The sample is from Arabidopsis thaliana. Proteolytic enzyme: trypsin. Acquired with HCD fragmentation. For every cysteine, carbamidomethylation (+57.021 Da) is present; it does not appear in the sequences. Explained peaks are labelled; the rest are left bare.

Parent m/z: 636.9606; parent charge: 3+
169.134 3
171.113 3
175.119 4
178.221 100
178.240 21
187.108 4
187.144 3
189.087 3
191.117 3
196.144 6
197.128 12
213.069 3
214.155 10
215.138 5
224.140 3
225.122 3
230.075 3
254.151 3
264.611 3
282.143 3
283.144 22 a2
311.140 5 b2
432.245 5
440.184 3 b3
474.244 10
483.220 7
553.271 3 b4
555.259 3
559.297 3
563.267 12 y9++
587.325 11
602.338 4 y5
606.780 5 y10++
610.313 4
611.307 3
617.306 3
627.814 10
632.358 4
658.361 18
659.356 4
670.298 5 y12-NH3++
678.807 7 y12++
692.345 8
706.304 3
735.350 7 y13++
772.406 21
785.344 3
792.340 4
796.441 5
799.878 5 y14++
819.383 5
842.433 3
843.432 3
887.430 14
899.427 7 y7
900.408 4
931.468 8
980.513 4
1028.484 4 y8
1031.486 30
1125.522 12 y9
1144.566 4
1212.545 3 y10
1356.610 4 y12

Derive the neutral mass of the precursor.
Using (m/z − 1.00728) × 3, the mass is 1907.860 Da.

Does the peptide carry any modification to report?
No, none to report.

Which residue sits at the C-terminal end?
Lysine, K.

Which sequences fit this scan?
FYELGSSPECHQGNRK (99%)